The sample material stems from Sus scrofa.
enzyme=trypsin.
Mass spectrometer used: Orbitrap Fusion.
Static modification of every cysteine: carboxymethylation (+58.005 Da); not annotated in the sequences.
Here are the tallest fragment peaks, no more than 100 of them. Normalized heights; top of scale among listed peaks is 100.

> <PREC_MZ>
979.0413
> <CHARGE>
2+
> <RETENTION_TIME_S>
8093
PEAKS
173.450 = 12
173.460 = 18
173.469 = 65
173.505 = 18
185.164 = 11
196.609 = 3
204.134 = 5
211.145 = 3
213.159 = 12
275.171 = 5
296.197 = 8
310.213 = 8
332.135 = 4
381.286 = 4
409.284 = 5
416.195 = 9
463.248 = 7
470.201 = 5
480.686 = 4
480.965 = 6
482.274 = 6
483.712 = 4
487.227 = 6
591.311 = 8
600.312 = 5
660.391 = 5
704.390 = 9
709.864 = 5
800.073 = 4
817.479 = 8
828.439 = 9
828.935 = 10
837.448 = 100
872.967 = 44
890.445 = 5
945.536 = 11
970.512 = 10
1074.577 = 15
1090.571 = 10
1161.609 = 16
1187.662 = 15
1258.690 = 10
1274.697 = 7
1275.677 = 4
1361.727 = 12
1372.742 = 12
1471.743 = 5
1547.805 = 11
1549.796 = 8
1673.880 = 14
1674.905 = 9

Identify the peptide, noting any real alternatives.
VIAPGFNALEQILQSTAGK - 0.99

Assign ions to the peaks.
- y16²⁺, 837.448
- y17²⁺, 872.967
- y11, 1187.662
- y10, 1074.577
- y16, 1673.880
- y13, 1372.742
- b2, 213.159
- y9, 945.536
- a2, 185.164
- y16-NH3²⁺, 828.935
- y12, 1258.690
- internal PGFN, 416.195
- y16-H2O²⁺, 828.439
- y7, 704.390
- y6, 591.311
- y8, 817.479
- y5, 463.248
- internal PGFNA, 487.227
- y3, 275.171
- y2, 204.134
- internal PGFNAL, 600.312

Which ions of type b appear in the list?
b2.

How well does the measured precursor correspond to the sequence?
The error is 0.0 ppm relative to the theoretical m/z of 979.0413.

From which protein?
maleylacetoacetate isomerase (GSTZ1, A0A8D1MYG3), residues 165 to 183; number of other genes with the same peptide: 8.